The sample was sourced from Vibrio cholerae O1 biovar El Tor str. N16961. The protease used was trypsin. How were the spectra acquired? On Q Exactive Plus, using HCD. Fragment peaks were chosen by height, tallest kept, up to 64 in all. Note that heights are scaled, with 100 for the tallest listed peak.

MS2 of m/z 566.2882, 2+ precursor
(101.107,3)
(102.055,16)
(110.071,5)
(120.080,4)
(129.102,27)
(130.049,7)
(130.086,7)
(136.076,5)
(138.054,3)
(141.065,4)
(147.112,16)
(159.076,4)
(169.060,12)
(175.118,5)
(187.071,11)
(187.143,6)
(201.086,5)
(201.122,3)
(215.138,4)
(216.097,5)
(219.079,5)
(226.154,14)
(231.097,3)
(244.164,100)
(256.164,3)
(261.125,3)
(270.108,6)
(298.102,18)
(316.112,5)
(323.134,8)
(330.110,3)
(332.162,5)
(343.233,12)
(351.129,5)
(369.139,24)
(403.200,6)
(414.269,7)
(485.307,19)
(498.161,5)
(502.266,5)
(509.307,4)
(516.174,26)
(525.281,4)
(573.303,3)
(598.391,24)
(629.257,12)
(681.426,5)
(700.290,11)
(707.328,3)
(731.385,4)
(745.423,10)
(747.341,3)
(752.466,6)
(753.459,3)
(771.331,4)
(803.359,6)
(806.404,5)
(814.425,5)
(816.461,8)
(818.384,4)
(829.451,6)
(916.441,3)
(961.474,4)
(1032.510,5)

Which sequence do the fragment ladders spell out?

The precursor ion at m/z 566.2882 carries charge 2+, so its neutral mass is 1130.562 Da.

The y series goes from the C-terminus, and its starting value is water plus a proton (19.018):
y1 147.112: +128.094 = K
y2 244.164: +97.052 = P
y3 343.233: +99.069 = V
y4 414.269: +71.036 = A
y5 485.307: +71.038 = A
y6 598.391: +113.084 = L/I
y7 745.423: +147.032 = M(+15.99)
y8 816.461: +71.038 = A
Whole peptide (MH+) minus the last y ion: 315.11 = tentatively E + W, order unknown

For the b series, read from the N-terminus and start from a proton (1.007):
b 187.071: +186.064 = tentatively W, or A + D, or E + G, order unknown
b 316.112: +129.041 = E

What the steps support is [186.064 Da]EAM[Oxidation]LAAVPK; they leave the rest open. Any L could be I.

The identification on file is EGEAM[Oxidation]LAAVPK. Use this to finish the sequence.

- EG: calculated 186.064, observed 186.064
Peptide mass: 1130.564 Da (calculated).

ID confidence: secure, 99%
Interpreted peaks: 244.164 is y2+, 129.102 is y1-H2O+, 516.174 is b5-H2O+, 369.139 is b4-H2O+, 598.391 is y6+, 485.307 is y5+, 298.102 is b3-H2O+, 147.112 is y1+, 102.055 is a1+, 226.154 is y2-H2O+, 169.060 is b2-H2O+, 629.257 is b6-H2O+, 343.233 is y3+, 187.071 is b2+, 700.290 is b7-H2O+, 745.423 is y7+, 816.461 is y8+, 414.269 is y4+, 130.086 is y1-NH3+, 752.466 is y8-CH4SO+, 403.200 is internal-AM[Oxidation]LA, 681.426 is y7-CH4SO+, 201.086 is internal-EA, 219.079 is internal-AM[Oxidation], 316.112 is b3+, 332.162 is internal-AM[Oxidation]L, 159.076 is a2+, 771.331 is b8-H2O+, 261.125 is internal-M[Oxidation]L, 101.107 is immonium K, 256.164 is internal-LAA